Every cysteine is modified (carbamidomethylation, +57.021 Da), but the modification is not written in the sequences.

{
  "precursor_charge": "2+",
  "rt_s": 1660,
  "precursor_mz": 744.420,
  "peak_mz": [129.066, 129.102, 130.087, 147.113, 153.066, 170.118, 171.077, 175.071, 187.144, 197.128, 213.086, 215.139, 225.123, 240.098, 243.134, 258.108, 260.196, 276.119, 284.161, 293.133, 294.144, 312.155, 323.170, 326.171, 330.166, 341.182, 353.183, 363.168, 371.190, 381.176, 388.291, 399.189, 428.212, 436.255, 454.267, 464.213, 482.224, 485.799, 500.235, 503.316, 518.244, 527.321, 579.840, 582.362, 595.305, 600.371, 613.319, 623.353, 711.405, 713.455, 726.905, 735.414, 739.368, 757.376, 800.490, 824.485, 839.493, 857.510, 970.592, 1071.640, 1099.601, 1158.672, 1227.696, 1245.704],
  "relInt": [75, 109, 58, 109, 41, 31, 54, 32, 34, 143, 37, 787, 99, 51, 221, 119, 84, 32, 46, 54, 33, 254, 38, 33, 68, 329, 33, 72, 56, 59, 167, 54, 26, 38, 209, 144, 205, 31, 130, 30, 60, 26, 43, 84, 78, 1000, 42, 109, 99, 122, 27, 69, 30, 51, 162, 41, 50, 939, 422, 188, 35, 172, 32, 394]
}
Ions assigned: 147.113 is y1 | 260.196 is y2 | 388.291 is y3 | 503.316 is y4 | 600.371 is y5 | 713.455 is y6 | 800.490 is y7 | 857.510 is y8 | 970.592 is y9 | 485.799 is y9(2+) | 1071.640 is y10 | 1158.672 is y11 | 579.840 is y11(2+) | 1245.704 is y12 | 623.353 is y12(2+) | 243.134 is b2 | 330.166 is b3 | 518.244 is b5 | 129.102 is y1-H2O | 130.087 is y1-NH3 | 582.362 is y5-H2O | 839.493 is y8-H2O | 527.321 is y10-H2O(2+) | 1227.696 is y12-H2O | 225.123 is b2-H2O | 312.155 is b3-H2O | 399.189 is b4-H2O | 500.235 is b5-H2O | 613.319 is b6-H2O | 757.376 is b8-H2O | 215.139 is a2 | 735.414 is precursor-H2O(2+) | 175.071 is int SS | 213.086 is int PD | 258.108 is int SST-H2O | 276.119 is int SST | 326.171 is int IPD | 341.182 is int PDK | 454.267 is int IPDK
Possible identities: {"EISSTLGSIPDKLK": "99%"}
Modifications: none
Molecular formula: C65H114N16O23
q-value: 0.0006
Neutral mass: 1486.825 Da
Termini: one end was not made by the enzyme
Stretches of unproven order: E1-I2

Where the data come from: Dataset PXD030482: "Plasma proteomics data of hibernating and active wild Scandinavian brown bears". The biological material was derived from Ursus arctos arctos. Conditions of this sample: material: blood plasma (EDTA); extract: 50K MWCO filter permeate. Protease used: trypsin. Acquisition details: instrument Q Exactive HF, fragmentation HCD.